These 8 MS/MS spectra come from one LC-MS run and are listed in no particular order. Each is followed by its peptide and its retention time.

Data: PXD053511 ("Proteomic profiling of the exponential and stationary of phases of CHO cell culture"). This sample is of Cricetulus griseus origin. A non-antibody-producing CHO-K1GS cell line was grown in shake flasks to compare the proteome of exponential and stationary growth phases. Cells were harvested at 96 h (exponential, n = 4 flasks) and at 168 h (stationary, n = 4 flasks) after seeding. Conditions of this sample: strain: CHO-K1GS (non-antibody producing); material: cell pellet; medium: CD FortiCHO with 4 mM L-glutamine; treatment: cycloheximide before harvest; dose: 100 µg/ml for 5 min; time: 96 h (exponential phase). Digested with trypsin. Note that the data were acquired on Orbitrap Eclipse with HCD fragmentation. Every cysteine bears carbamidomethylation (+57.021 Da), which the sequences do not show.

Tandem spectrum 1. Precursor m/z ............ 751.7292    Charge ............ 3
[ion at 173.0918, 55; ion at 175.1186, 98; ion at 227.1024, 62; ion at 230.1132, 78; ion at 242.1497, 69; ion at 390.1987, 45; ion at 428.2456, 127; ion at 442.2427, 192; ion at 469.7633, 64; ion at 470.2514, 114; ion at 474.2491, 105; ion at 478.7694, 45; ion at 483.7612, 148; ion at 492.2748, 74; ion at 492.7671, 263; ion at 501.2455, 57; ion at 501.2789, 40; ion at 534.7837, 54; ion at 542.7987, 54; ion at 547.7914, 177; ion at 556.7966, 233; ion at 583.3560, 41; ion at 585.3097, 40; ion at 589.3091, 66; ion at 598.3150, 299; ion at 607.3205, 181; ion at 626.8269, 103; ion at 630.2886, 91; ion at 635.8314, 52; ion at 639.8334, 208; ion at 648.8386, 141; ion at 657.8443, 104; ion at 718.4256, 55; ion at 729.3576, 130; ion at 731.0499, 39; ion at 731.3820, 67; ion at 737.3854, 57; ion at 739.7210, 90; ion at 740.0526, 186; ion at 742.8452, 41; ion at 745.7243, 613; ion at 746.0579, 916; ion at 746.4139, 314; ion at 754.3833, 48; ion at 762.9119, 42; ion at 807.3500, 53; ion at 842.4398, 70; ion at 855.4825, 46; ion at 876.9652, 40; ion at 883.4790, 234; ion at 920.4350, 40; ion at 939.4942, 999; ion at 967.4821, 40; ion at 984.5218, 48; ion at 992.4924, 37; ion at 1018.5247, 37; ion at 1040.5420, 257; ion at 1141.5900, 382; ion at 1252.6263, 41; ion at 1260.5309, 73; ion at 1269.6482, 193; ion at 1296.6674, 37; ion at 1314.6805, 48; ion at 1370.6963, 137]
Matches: {"IRLEAYHTQTTPLVEYYR": "99%"}
Identified fragments: 175.12: y1+; 501.25: y3+; 630.29: y4+; 729.36: y5+; 842.44: y6+; 939.49: y7+; 470.25: y7++; 1040.54: y8+; 1141.59: y9+; 1269.65: y10+; 1370.70: y11+; 754.38: y12++; 992.49: y16++; 583.36: b5+; 746.41: b6+; 883.48: b7+; 442.24: b7++; 984.52: b8+; 492.77: b8++; 556.80: b9++; 607.32: b10++; 1314.68: b11+; 657.84: b11++; 762.91: b13++; 876.97: b15++; 1252.63: y10-NH3+; 483.76: b8-H2O++; 547.79: b9-H2O++; 598.32: b10-H2O++; 1296.67: b11-H2O+; 648.84: b11-H2O++; 718.43: a6+; 855.48: a7+; 745.72: parent-H2O+++; 746.06: parent-NH3+++; 230.11: TQ internal
RT: 58.5 min

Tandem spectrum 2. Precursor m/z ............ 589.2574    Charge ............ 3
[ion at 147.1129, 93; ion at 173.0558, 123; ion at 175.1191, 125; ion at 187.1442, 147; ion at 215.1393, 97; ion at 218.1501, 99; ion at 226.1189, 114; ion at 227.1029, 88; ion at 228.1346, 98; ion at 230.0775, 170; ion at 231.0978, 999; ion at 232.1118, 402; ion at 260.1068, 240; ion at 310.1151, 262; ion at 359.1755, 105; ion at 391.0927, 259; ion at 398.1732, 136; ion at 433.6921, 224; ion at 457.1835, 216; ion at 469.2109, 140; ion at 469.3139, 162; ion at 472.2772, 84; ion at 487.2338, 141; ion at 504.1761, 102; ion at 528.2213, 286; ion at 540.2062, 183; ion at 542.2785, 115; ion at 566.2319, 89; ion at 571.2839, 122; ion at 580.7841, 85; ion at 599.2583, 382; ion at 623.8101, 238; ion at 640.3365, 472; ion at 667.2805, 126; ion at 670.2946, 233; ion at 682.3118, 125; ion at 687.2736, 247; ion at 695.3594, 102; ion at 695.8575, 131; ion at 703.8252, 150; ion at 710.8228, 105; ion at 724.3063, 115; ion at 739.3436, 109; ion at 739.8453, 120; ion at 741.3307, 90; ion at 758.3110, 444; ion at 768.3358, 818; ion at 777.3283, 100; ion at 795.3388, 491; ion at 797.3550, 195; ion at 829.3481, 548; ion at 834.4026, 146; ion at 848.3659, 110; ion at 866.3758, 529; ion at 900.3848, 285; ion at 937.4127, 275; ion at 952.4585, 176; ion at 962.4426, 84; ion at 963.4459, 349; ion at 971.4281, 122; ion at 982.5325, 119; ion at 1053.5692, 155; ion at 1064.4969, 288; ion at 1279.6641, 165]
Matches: {"DGGAQHTGAAAAAFHGDPD": "99%"}
Identified fragments: 231.10: y2+; 540.21: y5+; 687.27: y6+; 758.31: y7+; 829.35: y8+; 900.38: y9+; 971.43: y10+; 797.36: y17++; 173.06: b2+; 230.08: b3+; 566.23: b6+; 667.28: b7+; 724.31: b8+; 795.34: b9+; 398.17: b9++; 866.38: b10+; 433.69: b10++; 937.41: b11+; 469.21: b11++; 682.31: b15++; 710.82: b16++; 768.34: b17++; 777.33: b9-H2O+; 848.37: b10-H2O+; 310.12: HGD internal; 457.18: FHGD internal
Another precursor seems to contribute: CVVQPEAGDLNNPPKK (3+, m/z 589.30): 147.11: y1+; 260.11: b2+; 359.18: b3+; 469.31: y4+; 487.23: b4+; 982.53: y9+; 1053.57: y10+; 1279.66: y12+
RT: 31.8 min

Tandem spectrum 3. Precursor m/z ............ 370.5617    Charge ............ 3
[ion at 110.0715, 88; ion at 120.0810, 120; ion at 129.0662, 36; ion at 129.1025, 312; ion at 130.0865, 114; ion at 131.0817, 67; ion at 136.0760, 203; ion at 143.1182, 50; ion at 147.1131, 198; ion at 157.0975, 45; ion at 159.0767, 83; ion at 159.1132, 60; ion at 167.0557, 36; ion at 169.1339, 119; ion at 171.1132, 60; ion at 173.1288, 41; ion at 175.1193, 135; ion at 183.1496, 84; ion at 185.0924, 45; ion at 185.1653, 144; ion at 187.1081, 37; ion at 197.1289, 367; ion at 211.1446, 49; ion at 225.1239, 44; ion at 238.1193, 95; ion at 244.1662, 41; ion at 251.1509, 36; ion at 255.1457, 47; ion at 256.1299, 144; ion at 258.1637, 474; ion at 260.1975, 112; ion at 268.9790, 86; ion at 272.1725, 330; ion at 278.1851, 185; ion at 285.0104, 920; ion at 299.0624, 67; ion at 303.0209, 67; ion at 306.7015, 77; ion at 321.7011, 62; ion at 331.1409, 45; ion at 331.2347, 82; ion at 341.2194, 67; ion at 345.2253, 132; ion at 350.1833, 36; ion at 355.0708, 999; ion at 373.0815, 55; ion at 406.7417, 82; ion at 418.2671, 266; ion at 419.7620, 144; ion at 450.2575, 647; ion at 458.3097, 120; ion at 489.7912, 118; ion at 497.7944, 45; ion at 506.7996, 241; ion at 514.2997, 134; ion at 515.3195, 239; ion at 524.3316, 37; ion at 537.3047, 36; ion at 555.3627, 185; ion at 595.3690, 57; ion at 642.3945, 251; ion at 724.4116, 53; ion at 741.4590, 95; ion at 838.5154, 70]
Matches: {"LGTPVKLEPR": "99%"}
Identified fragments: 175.12: y1+; 272.17: y2+; 514.30: y4+; 642.39: y5+; 321.70: y5++; 741.46: y6+; 171.11: b2+; 255.15: y2-NH3+; 489.79: y9-H2O++; 143.12: a2+; 244.17: a3+
RT: 35.0 min

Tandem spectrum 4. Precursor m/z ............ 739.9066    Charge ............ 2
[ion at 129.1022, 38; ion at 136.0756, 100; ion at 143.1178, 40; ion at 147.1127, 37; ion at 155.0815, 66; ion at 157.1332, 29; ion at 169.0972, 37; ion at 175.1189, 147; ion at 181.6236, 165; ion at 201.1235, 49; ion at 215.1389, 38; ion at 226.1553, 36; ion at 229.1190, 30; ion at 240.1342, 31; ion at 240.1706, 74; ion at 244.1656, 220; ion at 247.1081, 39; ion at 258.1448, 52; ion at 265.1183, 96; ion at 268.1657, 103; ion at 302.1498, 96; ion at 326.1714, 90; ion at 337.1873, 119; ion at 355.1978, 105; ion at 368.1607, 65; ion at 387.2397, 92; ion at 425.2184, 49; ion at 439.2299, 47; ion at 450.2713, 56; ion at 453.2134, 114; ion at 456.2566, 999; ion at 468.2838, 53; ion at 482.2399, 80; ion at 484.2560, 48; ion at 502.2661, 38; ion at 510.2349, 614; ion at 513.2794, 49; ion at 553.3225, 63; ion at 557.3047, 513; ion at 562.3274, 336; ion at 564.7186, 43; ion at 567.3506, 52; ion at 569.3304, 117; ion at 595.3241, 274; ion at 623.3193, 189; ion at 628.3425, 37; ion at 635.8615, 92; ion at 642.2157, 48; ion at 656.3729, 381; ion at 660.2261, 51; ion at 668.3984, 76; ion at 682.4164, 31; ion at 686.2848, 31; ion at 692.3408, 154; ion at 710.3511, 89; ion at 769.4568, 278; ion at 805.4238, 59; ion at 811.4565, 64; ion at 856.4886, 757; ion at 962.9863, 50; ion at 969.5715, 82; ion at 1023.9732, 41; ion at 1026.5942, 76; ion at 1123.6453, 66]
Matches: {"(pyro)-QPFPGLSLVTPPSR": "99%"}
Identified fragments: 175.12: y1+; 456.26: y4+; 557.30: y5+; 656.37: y6+; 769.46: y7+; 856.49: y8+; 969.57: y9+; 1026.59: y10+; 1123.65: y11+; 562.33: y11++; 635.86: y12++; 453.21: b4+; 510.23: b5+; 623.32: b6+; 710.35: b7+; 439.23: y4-NH3+; 553.32: y11-H2O++; 692.34: b7-H2O+; 805.42: b8-H2O+; 425.22: a4+; 482.24: a5+; 595.32: a6+; 155.08: PG internal; 201.12: LS internal; 240.13: GLS-H2O internal; 258.14: GLS internal; 268.17: PGL internal; 302.15: FPG internal; 355.20: PGLS internal; 468.28: PGLSL internal; 567.35: PGLSLV internal
RT: 111.0 min

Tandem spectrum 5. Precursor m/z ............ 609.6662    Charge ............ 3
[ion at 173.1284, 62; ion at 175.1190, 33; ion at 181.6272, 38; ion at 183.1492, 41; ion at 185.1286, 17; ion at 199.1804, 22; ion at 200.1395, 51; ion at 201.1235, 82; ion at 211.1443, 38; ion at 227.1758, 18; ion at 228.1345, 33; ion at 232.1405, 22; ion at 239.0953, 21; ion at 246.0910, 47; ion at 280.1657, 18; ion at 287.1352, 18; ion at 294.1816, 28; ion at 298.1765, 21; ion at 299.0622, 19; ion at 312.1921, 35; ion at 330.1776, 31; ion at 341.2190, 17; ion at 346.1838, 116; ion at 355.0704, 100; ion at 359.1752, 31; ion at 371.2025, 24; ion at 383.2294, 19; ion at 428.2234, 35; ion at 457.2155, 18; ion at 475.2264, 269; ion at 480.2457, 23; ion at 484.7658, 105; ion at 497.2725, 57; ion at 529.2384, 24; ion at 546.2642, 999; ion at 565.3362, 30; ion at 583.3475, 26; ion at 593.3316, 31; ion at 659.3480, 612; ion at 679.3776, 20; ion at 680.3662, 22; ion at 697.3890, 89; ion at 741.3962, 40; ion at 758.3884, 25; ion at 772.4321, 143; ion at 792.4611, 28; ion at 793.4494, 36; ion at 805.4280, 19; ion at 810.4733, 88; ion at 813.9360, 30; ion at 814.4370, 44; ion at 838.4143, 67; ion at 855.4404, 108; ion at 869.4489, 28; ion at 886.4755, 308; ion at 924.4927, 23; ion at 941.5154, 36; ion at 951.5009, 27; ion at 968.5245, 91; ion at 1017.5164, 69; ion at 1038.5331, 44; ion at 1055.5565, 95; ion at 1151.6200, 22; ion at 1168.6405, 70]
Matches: {"LSPLTANLMNLLAENGR": "99%"}
Identified fragments: 175.12: y1+; 232.14: y2+; 346.18: y3+; 475.23: y4+; 546.26: y5+; 659.35: y6+; 330.18: y6++; 772.43: y7+; 886.48: y8+; 1017.52: y9+; 813.94: y15++; 201.12: b2+; 298.18: b3+; 583.35: b6+; 697.39: b7+; 810.47: b8+; 941.52: b9+; 1055.56: b10+; 1168.64: b11+; 457.22: y4-H2O+; 529.24: y5-NH3+; 869.45: y8-NH3+; 805.43: y15-NH3++; 280.17: b3-H2O+; 565.34: b6-H2O+; 679.38: b7-H2O+; 680.37: b7-NH3+; 792.46: b8-H2O+; 793.45: b8-NH3+; 924.49: b9-NH3+; 1038.53: b10-NH3+; 1151.62: b11-NH3+; 173.13: a2+; 183.15: PL-CO internal; 185.13: LA internal; 199.18: LL-CO internal; 200.14: NL-CO internal; 211.14: PL internal; 227.18: LL internal; 228.13: NL internal; 246.09: MN internal; 287.14: TAN internal; 294.18: PLT-H2O internal; 312.19: PLT internal; 341.22: NLL internal; 359.18: NLM internal; 383.23: PLTA internal; 497.27: PLTAN internal; 814.44: y15++ 13C
RT: 106.1 min

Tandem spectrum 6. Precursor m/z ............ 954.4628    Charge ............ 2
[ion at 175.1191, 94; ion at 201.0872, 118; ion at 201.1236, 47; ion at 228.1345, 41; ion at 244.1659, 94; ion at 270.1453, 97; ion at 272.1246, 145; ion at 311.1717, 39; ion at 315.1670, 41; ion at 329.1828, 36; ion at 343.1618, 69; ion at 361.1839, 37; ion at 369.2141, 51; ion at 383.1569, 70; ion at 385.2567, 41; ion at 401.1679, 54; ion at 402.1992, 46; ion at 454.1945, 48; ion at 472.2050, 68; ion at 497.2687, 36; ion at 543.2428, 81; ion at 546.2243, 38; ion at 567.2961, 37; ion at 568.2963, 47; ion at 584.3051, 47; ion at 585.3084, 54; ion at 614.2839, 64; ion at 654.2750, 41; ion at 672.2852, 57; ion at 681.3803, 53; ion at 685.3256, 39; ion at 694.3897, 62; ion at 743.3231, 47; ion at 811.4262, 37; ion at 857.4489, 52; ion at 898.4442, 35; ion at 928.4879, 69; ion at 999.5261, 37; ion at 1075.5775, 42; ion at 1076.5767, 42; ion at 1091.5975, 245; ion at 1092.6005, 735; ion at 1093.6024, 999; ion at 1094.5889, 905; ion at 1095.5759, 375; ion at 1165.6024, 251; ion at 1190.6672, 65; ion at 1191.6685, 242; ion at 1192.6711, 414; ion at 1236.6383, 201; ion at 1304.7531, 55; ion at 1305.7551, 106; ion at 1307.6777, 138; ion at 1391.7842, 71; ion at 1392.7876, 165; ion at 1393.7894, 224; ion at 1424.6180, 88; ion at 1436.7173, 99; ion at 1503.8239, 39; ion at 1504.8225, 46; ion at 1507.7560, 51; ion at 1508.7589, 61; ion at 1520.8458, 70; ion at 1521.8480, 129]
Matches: {"EAAEAEAAAPVFQYVGER": "99%"}
Identified fragments: 175.12: y1+; 361.18: y3+; 898.44: y7+; 1165.60: y10+; 1236.64: y11+; 1307.68: y12+; 1436.72: y13+; 1507.76: y14+; 201.09: b2+; 272.12: b3+; 401.17: b4+; 472.21: b5+; 672.29: b7+; 743.32: b8+; 383.16: b4-H2O+; 454.19: b5-H2O+; 654.28: b7-H2O+; 1508.76: y14+ 13C
Another precursor seems to contribute: ISSVQSIVPALEIANAHR (2+, m/z 953.04): 201.12: b2+; 568.30: y5+; 681.38: y6+; 1091.60: y10+; 1190.67: y11+
RT: 75.3 min

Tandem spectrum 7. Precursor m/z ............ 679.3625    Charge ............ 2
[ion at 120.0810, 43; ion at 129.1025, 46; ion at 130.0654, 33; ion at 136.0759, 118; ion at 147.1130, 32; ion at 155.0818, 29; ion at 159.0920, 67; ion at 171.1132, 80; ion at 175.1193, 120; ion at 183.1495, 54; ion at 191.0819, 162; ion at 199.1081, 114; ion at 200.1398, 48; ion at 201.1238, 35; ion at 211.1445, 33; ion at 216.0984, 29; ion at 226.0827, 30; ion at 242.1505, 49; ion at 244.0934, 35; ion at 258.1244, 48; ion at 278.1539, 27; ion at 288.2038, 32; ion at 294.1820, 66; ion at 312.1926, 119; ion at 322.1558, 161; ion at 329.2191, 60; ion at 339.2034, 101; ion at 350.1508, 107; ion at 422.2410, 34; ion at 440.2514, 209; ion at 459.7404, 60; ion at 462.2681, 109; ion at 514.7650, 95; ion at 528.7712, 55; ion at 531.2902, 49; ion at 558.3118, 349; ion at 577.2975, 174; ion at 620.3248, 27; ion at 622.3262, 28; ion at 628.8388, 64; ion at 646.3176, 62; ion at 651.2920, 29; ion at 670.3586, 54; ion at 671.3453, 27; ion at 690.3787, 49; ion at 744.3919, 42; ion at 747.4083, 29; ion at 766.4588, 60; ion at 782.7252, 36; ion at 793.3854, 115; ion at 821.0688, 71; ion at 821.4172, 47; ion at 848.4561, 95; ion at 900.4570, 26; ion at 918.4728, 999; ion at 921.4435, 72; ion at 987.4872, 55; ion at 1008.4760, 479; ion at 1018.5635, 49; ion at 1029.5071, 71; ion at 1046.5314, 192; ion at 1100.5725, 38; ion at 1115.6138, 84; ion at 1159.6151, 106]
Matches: {"TPIQPMLDSSIR": "99%"}
Identified fragments: 175.12: y1+; 288.20: y2+; 462.27: y4+; 577.30: y5+; 690.38: y6+; 821.42: y7+; 918.47: y8+; 459.74: y8++; 1046.53: y9+; 1159.62: y10+; 628.84: y11++; 199.11: b2+; 312.19: b3+; 440.25: b4+; 900.46: y8-H2O+; 1029.51: y9-NH3+; 514.77: y9-H2O++; 620.32: y11-NH3++; 294.18: b3-H2O+; 422.24: b4-H2O+; 171.11: a2+; 670.36: parent-H2O++; 183.15: PI-CO internal; 201.12: SI internal; 211.14: PI internal; 242.15: IQ internal; 339.20: PIQ internal
RT: 60.8 min

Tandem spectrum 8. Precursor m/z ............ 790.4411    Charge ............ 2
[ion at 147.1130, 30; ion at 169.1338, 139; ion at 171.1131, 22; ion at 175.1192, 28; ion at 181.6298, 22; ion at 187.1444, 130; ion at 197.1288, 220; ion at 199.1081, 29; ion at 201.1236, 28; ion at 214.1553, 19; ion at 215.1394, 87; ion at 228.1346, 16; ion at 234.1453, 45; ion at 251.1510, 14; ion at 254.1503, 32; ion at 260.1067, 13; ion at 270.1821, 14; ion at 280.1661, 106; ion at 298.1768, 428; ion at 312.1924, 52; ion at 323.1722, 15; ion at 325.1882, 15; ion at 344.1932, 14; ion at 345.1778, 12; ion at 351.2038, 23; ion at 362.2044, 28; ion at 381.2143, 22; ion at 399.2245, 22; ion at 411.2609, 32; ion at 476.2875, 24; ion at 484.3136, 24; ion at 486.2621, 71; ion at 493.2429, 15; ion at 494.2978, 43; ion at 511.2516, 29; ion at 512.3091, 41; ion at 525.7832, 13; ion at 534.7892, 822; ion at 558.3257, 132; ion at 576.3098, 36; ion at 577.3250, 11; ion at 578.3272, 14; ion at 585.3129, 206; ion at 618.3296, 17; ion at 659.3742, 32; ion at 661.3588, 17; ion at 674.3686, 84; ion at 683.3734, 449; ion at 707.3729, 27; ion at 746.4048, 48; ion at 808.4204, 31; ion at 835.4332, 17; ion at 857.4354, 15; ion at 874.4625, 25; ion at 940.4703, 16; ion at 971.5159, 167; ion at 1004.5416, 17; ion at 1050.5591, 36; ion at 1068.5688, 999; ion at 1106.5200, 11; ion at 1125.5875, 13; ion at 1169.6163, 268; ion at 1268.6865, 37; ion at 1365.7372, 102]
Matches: {"TLPVTPPQSTPVQSK": "99%"}
Identified fragments: 147.11: y1+; 234.15: y2+; 362.20: y3+; 558.33: y5+; 659.37: y6+; 746.40: y7+; 874.46: y8+; 971.52: y9+; 486.26: y9++; 1068.57: y10+; 534.79: y10++; 1169.62: y11+; 585.31: y11++; 1268.69: y12+; 1365.74: y13+; 683.37: y13++; 215.14: b2+; 312.19: b3+; 411.26: b4+; 512.31: b5+; 344.19: y3-H2O+; 345.18: y3-NH3+; 857.44: y8-NH3+; 1050.56: y10-H2O+; 525.78: y10-H2O++; 576.31: y11-H2O++; 674.37: y13-H2O++; 197.13: b2-H2O+; 494.30: b5-H2O+; 1004.54: b10-H2O+; 187.14: a2+; 484.31: a5+; 171.11: TP-CO internal; 199.11: TP internal; 201.12: VT internal; 228.13: VQ internal; 280.17: PVT-H2O internal; 298.18: PVT internal; 323.17: PPQ internal; 325.19: PVQ internal; 511.25: PPQST internal
RT: 47.7 min